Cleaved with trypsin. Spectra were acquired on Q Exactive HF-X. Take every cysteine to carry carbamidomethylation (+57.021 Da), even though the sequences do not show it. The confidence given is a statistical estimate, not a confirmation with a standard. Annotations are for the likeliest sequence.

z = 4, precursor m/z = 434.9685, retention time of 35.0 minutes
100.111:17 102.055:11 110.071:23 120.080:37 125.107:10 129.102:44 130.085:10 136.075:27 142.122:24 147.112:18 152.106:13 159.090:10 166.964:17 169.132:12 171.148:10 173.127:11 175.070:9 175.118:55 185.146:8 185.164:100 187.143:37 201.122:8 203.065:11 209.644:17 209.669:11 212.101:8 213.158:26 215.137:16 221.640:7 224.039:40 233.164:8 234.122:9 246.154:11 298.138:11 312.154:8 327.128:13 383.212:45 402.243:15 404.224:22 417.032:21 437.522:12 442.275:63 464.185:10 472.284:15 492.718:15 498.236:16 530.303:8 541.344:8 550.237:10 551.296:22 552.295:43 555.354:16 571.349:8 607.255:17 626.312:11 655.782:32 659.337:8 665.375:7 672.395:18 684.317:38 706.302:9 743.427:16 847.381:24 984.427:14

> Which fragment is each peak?
Imm-H 110.071, Imm-Y 136.075, Imm-W 159.090, y(1) 175.118, a(2) 185.164, b(2) 213.158, y(2) 246.154, int. PND 327.128, y(3) 383.212, y(10)^3 437.522, int. PNDH 464.185, y(7)^2 492.718, y(4) 498.236, y(8)^2 550.237, y(9)^2 607.255, y(10)^2 655.782, y(5) 684.317, y(11)^2 706.302, y(6) 847.381, y(7) 984.427

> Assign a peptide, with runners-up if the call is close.
LVLTPNDHYWDHAR
Reliability: 99%

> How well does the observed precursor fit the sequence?
Calculation gives m/z 434.9680, hence an error of +1.1 ppm.

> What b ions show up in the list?
b2.